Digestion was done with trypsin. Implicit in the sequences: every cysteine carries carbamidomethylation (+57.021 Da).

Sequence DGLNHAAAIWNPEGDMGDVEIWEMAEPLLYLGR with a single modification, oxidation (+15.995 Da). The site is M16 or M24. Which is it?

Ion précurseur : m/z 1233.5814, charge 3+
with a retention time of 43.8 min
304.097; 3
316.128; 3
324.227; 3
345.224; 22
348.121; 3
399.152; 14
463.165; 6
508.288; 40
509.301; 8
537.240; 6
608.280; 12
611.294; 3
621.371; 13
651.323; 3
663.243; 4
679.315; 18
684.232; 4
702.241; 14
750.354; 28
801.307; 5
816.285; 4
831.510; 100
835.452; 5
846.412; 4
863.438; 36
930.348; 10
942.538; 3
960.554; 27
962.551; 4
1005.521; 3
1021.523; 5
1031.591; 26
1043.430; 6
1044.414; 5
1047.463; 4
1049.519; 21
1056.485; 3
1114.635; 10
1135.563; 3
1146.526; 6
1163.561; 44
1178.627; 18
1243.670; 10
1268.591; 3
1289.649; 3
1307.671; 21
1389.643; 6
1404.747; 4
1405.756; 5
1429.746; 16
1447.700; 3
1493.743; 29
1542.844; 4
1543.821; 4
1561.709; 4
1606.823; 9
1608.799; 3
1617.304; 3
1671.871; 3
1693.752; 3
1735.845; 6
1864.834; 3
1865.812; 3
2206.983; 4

A fit to y10 at 1178.627, y11 at 1307.671 and y12 at 1493.743 is obtained with M24 and not with M16. DGLNHAAAIWNPEGDMGDVEIWEM(+15.99)AEPLLYLGR, modified at M24.

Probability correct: 99%
Peak assignments: 304.097 -> int(GDM), 316.128 -> int(WE), 324.227 -> int(PLL), 345.224 -> y3, 348.121 -> int(EM(+15.99)A), 399.152 -> int(PEGD), 463.165 -> int(WEM(+15.99)), 508.288 -> y4, 537.240 -> b5, 608.280 -> b6, 621.371 -> y5, 651.323 -> a7, 679.315 -> b7, 750.354 -> b8, 831.510 -> y7, 846.412 -> b9-NH3, 863.438 -> b9, 942.538 -> y8-H2O, 960.554 -> y8, 1021.523 -> a10, 1031.591 -> y9, 1049.519 -> b10, 1135.563 -> a11, 1146.526 -> b11-NH3, 1163.561 -> b11, 1178.627 -> y10, 1243.670 -> y11-CH4SO, 1268.591 -> y22++, 1289.649 -> y11-H2O, 1307.671 -> y11, 1389.643 -> b13, 1429.746 -> y12-CH4SO, 1493.743 -> y12, 1561.709 -> b15, 1606.823 -> y13, 1671.871 -> y14-CH4SO